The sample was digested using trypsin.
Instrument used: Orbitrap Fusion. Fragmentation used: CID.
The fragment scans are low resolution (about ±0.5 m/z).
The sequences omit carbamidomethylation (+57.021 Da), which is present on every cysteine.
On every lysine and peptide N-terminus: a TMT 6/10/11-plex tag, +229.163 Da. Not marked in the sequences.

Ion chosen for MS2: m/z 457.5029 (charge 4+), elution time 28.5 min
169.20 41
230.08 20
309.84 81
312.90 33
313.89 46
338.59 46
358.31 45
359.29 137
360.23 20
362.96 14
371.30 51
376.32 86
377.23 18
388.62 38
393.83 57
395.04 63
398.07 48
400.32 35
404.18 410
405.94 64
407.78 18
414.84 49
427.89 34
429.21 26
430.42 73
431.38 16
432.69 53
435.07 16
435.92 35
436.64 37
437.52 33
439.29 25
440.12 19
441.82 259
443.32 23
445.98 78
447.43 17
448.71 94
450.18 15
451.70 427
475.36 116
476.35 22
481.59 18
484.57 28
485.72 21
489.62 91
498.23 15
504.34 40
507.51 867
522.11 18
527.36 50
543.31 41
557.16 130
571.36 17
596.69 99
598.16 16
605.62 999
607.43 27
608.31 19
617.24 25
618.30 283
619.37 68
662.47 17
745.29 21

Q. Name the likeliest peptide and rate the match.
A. EVCPVTHRPALYR - almost certain

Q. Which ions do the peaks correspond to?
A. 507.51: y(8)²⁺; 557.16: y(9)²⁺ +V; 605.62: y(10)²⁺ +P; 404.18: y(10)³⁺; 359.29: b(1) +E; 618.30: b(3) +VC; 309.84: b(3)²⁺; 504.34: y(4)-H2O; 360.23: b(1) iso1

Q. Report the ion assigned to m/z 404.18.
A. You are looking at y(10)³⁺ at m/z 404.18, which corresponds to the last 10 residues (PVTHRPALYR), charge 3+.

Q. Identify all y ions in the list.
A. y8, y9 and y10.

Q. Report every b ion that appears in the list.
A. b1 and b3.